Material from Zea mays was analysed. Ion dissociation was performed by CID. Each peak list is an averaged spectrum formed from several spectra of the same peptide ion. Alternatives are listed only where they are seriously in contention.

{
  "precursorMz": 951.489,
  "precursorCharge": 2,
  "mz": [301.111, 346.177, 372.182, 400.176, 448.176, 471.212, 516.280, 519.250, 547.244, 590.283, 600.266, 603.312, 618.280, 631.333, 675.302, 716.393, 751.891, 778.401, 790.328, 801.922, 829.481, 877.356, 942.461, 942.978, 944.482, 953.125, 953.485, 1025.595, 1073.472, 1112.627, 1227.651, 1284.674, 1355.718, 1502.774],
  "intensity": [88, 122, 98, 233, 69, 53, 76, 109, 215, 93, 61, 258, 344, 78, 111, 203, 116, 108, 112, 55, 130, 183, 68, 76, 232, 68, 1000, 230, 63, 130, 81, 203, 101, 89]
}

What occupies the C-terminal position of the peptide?
Arginine, symbol R.

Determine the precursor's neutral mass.
1900.963 Da = 2 × (m/z − 1.00728).

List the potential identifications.
- GGDAVFAGDSPVLLSAVGNR 99%

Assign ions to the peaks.
346.18 (y3), 516.28 (y5), 603.31 (y6), 716.39 (y7), 829.48 (y8), 1025.60 (y10), 1112.63 (y11), 1227.65 (y12), 1284.67 (y13), 1355.72 (y14), 1502.77 (y15), 751.89 (y15++), 301.11 (b4), 400.18 (b5), 547.24 (b6), 618.28 (b7), 675.30 (b8), 790.33 (b9), 877.36 (b10), 1073.47 (b12), 600.27 (b7-H2O), 372.18 (a5), 519.25 (a6), 590.28 (a7), 942.46 (precursor-H2O++), 942.98 (precursor-H2O++ 13C)

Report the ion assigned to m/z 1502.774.
The ion y15 accounts for m/z 1502.774: the last 15 residues (FAGDSPVLLSAVGNR), charge 1+.

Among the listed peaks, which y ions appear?
y3, y5, y6, y7, y8, y10, y11, y12, y13, y14 and y15.